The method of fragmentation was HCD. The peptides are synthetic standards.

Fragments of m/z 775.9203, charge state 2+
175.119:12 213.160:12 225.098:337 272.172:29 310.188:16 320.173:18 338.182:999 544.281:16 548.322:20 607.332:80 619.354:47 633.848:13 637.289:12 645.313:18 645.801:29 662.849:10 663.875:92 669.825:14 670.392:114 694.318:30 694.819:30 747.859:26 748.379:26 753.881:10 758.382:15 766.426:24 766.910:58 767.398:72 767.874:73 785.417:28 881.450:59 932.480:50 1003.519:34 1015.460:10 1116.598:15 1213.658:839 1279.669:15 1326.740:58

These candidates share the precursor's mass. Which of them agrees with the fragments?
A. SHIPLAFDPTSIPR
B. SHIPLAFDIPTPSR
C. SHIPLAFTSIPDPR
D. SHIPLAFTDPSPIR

Result: A, SHIPLAFDPTSIPR. Matching the b and y ions to the spectrum gives 18 for A, 16 for B, 16 for C and 14 for D.

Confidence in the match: 99%
Peak identities: y1 = 175.119, b2 = 225.098, y2 = 272.172, a3 = 310.188, b3-H2O = 320.173, b3 = 338.182, b5 = 548.322, y11 2+ = 607.332, b6 = 619.354, y12 2+ = 663.875, y6 = 670.392, b7 = 766.426, precursor-H2O 2+ = 766.910, y7 = 785.417, b8 = 881.450, y8 = 932.480, y9 = 1003.519, y10 = 1116.598, y11 = 1213.658, b12 = 1279.669, y12 = 1326.740